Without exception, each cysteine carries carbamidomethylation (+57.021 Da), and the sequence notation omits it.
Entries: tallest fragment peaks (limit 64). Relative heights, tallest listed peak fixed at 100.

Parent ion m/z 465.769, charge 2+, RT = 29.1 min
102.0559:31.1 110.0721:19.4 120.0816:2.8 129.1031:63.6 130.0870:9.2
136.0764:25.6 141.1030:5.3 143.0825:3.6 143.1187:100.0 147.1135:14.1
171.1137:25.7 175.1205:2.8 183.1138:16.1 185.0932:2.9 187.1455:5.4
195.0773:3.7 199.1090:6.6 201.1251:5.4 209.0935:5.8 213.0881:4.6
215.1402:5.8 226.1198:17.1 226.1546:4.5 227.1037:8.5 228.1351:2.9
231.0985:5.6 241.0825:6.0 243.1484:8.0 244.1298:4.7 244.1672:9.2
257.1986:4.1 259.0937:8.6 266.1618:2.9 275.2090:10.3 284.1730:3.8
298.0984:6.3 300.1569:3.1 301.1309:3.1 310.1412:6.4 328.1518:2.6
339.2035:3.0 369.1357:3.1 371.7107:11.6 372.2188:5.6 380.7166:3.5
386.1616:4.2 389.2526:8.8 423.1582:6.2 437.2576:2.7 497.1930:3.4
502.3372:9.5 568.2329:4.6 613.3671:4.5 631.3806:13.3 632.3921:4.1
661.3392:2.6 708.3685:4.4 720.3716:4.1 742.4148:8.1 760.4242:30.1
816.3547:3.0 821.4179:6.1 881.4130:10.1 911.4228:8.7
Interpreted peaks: y1 = 147.1135, y2 = 275.2090, y3 = 389.2526, y4 = 502.3372, y5 = 631.3806, y6 = 760.4242, y6++ = 380.7166, y7++ = 437.2576, b2 = 171.1137, b3 = 300.1569, y1-H2O = 129.1031, y1-NH3 = 130.0870, y2-H2O = 257.1986, y5-H2O = 613.3671, y6-H2O = 742.4148, y6-H2O++ = 371.7107, a2 = 143.1187, LN internal = 228.1351, EE-CO internal = 231.0985, EE-H2O internal = 241.0825, NK internal = 243.1484, EE internal = 259.0937, E immonium = 102.0559
Sequence: GLEELNKK
Estimated probability: 0.99
Modified residues: none; Elemental formula: C40H71N11O14; Calculated mass: 929.5182 Da; Explained intensity: 60%; Cleavages seen: 7 of 7; Protein match: Glutathione peroxidase (GPX31, Q59WW7); Neutral mass: 929.523 Da

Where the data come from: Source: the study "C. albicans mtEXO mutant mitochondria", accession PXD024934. Organism: Candida albicans. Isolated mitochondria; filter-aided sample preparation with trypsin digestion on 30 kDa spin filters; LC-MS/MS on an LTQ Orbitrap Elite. The digest was prepared with trypsin. Acquired on LTQ Orbitrap Elite with HCD.